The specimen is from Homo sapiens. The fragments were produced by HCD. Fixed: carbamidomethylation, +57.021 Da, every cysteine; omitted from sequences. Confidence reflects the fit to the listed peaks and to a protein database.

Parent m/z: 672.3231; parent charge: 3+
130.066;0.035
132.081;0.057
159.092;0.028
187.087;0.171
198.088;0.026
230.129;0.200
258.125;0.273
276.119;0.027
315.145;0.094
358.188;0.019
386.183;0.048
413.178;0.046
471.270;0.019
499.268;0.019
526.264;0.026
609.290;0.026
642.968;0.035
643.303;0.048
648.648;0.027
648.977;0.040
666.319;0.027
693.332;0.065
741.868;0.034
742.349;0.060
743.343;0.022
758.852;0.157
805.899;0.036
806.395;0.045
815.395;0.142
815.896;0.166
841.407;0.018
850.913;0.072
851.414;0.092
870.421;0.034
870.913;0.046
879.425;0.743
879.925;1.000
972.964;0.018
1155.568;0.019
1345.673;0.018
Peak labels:
y2: 276.119
y3: 413.178
y4: 526.264
y7: 841.407
y10: 1155.568
y12²⁺: 693.332
y13²⁺: 758.852
y14²⁺: 815.395
y15²⁺: 850.913
y16²⁺: 879.425
y17³⁺: 648.648
b2: 258.125
b3: 315.145
b4: 386.183
b5: 499.268
b16²⁺: 870.421
y3-H2O²⁺: 198.088
y14-H2O²⁺: 806.395
y16-NH3²⁺: 870.913
a2: 230.129
a4: 358.188
a5: 471.270
prec-H2O³⁺: 666.319
immonium W: 159.092
y17³⁺+i: 648.977
y14²⁺+i: 815.896
y15²⁺+i: 851.414
y16²⁺+i: 879.925
Top candidate: AWGAIMTEADKVSELHQE - 0.99
Modified residues: none | Molecular formula: C87H135N23O30S | Monoisotopic mass: 2013.9466 Da | Precursor error: +0.4 ppm | Intensity explained: 86% | Taxon: Homo sapiens | Precursor neutral mass: 2013.947 Da